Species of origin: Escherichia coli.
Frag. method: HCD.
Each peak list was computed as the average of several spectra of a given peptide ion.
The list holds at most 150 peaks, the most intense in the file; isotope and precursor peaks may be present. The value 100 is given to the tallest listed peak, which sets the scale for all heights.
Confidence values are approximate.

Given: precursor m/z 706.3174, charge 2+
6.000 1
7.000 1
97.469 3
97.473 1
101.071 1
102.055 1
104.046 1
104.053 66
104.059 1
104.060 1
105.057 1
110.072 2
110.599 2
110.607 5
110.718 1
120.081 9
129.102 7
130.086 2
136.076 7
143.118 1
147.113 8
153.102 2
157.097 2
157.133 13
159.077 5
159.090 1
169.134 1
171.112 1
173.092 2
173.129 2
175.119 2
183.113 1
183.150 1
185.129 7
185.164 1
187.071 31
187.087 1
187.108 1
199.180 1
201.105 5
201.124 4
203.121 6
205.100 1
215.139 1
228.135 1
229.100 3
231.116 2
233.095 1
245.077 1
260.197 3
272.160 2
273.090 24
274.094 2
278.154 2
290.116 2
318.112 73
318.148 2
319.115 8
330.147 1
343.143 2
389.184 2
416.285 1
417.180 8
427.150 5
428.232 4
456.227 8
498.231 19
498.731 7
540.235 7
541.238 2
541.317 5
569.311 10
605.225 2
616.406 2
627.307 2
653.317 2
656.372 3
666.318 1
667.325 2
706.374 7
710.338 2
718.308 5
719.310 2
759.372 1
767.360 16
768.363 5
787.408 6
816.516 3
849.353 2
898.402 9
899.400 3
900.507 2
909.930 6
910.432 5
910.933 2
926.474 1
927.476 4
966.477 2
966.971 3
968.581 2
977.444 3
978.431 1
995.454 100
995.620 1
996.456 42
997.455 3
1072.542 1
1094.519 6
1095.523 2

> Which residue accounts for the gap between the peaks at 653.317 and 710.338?
A difference of 57.021 is observed; it matches glycine (G), residue mass 57.021.

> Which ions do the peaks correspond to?
| m/z | ion |
|---|---|
| 147.11 | y1 |
| 278.15 | y2 |
| 427.15 | y3 |
| 540.24 | y4 |
| 653.32 | y5 |
| 710.34 | y6 |
| 767.36 | y7 |
| 898.40 | y8 |
| 995.45 | y9 |
| 498.23 | y9++ |
| 1094.52 | y10 |
| 187.07 | b2 |
| 318.11 | b3 |
| 417.18 | b4 |
| 129.10 | y1-H2O |
| 130.09 | y1-NH3 |
| 978.43 | y9-NH3 |
| 159.08 | a2 |
| 290.12 | a3 |
| 389.18 | a4 |
| 143.12 | int. GL-CO |
| 171.11 | int. GL |
| 201.11 | int. PM-CO |
| 203.12 | int. MV-CO |
| 228.14 | int. GGL |
| 229.10 | int. PM |
| 231.12 | int. MV |
| 343.14 | int. PMGG |
| 456.23 | int. PMGGL |
| 569.31 | int. PMGGLL |
| 104.05 | immonium M |
| 105.06 | immonium M isotope |
| 319.12 | b3 isotope |
| 498.73 | y9++ isotope |
| 541.24 | y4 isotope |
| 768.36 | y7 isotope |
| 899.40 | y8 isotope |
| 996.46 | y9 isotope |
| 997.46 | y9 2nd isotope |
| 1095.52 | y10 isotope |

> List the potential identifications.
DAMVPMGGLLC(mmts)MK
Probability correct: 99%
Other possibilities: none

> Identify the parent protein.
Tryptophanase (tnaA, P0A853), residues 271 to 283.

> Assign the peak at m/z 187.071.
At m/z 187.071 the ion is b2, which denotes the first 2 residues (DA), charge 1+.

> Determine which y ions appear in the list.
y1, y2, y3, y4, y5, y6, y7, y8, y9 and y10.